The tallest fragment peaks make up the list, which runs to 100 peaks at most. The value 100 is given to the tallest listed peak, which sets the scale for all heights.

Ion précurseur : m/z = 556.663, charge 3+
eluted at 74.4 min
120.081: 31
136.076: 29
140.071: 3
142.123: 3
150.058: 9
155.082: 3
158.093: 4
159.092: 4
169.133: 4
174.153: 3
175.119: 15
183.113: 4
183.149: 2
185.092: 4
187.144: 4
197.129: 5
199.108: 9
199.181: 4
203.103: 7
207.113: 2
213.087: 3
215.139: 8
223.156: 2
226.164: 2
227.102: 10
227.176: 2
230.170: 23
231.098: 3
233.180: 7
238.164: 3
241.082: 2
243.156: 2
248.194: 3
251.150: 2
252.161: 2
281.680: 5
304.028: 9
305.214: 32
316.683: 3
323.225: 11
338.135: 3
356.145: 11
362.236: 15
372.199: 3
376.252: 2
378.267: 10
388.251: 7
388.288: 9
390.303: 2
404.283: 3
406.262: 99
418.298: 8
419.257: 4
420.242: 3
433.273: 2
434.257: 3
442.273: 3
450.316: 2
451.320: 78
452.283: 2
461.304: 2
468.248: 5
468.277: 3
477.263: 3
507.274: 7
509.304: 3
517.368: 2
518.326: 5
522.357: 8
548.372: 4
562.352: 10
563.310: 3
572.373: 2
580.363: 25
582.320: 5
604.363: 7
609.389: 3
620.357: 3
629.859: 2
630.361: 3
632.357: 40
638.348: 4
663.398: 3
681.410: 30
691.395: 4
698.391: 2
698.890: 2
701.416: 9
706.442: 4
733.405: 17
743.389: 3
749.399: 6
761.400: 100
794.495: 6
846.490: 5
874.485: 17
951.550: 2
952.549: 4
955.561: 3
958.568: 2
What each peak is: 187.144 [int(LT-CO)] | 197.129 [int(LT-H2O)] | 199.108 [int(PE-CO)] | 199.181 [int(IL-CO)] | 203.103 [int(TE-CO)] | 213.087 [int(TE-H2O)] | 215.139 [int(LT)] | 226.164 [y1(2+)] | 227.102 [int(PE)] | 227.176 [int(IL)] | 231.098 [int(TE)] | 281.680 [y2-H2O(2+)] | 305.214 [tag ion] | 338.135 [int(PEE-H2O)] | 356.145 [int(PEE)] | 378.267 [a1] | 406.262 [b1] | 451.320 [y1] | 562.352 [y2-H2O] | 580.363 [y2] | 604.363 [a3] | 632.357 [b3] | 663.398 [y3-H2O] | 681.410 [y3] | 733.405 [a4] | 743.389 [b4-H2O] | 761.400 [b4] | 794.495 [y4] | 846.490 [a5] | 874.485 [b5]
Ranked matches: {"[TMTpro]-TPEEILTEK[TMTpro]": "99%"}
Modified residues: a TMTpro tag on the N-terminus and a TMTpro tag on K9
Calculated mass: 1666.9638 Da
Explained intensity: 61%
Precursor neutral mass: 1666.967 Da

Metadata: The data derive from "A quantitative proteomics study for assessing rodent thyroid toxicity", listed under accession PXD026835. The sample was obtained from Rattus norvegicus. Recorded for this sample: strain: Wistar (RjHan:WI), male; material: liver; fraction: 2. Proteins were proteolysed with trypsin. Which instrument and fragmentation? Q Exactive HF and HCD.